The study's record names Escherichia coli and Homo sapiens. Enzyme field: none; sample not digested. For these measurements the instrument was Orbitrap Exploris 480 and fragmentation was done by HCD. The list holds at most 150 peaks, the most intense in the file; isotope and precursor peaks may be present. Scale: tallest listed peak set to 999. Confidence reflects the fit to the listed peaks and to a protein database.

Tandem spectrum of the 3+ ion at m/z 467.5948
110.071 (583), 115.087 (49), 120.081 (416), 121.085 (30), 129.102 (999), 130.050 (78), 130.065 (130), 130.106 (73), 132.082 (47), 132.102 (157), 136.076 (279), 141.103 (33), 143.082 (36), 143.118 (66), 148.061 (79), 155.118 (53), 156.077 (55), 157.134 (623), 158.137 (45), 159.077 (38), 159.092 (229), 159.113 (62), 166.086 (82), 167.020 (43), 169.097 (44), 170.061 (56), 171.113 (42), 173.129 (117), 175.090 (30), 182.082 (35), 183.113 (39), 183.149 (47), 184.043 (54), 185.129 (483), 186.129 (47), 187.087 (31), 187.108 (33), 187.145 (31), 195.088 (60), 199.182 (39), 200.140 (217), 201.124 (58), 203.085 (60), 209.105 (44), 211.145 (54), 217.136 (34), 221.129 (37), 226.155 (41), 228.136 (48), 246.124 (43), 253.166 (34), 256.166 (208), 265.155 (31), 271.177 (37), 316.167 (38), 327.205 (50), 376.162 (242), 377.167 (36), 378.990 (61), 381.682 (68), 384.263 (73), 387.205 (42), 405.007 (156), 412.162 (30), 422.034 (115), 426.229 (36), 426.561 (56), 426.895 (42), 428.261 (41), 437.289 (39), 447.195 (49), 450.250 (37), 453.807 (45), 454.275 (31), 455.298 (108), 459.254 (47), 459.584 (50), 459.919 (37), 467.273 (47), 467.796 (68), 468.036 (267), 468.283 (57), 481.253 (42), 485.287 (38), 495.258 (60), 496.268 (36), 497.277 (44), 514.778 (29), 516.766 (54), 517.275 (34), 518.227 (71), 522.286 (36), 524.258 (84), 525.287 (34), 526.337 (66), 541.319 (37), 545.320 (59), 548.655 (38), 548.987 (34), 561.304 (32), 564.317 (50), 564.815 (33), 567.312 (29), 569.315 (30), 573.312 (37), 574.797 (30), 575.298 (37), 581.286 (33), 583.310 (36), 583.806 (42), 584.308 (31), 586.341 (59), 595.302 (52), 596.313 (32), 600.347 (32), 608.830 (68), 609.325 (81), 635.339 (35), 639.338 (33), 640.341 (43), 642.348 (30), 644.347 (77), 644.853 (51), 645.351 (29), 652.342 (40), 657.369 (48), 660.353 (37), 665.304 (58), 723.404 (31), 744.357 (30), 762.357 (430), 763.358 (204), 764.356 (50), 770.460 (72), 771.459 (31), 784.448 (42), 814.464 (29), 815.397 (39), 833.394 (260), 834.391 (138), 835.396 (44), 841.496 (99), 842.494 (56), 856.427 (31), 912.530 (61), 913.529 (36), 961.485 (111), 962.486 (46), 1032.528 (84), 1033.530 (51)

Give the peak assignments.
a(2) at 157.134, imm H at 110.071, b(2) at 185.129, y(7) at 762.357, imm F at 120.081, imm Y at 136.076, y(8) at 833.394, y(3) at 376.162, int(AK) at 200.140, b(3) at 256.166, y(7) iso1 at 763.358, y(8) iso1 at 834.391, y(9) at 961.485, y(10) at 1032.528, y(13)^2 at 644.347, int(ALAK) at 384.263, y(7)^2 at 381.682, y(12)^2 at 608.830, int(HG) at 195.088, y(6) at 665.304, y(10)^2 at 516.766, y(10) iso1 at 1033.530, y(13)^2 iso1 at 644.853, y(7) iso2 at 764.356, int(AALA) at 327.205, y(4) at 447.195, int(AA-CO) at 115.087, y(9) iso1 at 962.486, a(2) iso1 at 158.137, int(AH) at 209.105, int(AP) at 169.097, y(8) iso2 at 835.396, int(APFA) at 387.205, y(9)^2 at 481.253, int(APF) at 316.167, y(11)^2 at 573.312, int(AKA) at 271.177, y(3) iso1 at 377.167, int(AA) at 143.082, y(1) at 182.082, int(AP-CO) at 141.103, int(PFAAHG) at 581.286, imm F iso1 at 121.085, y(13)^2 iso2 at 645.351

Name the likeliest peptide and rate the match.
LAALAKAPFAAHGY
Confidence: 0.99
Runners-up: none

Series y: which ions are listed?
y1, y3, y4, y6, y7, y8, y9, y10, y11, y12 and y13.

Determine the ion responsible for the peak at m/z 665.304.
You are looking at y(6) at m/z 665.304, which corresponds to the last 6 residues (FAAHGY), charge 1+.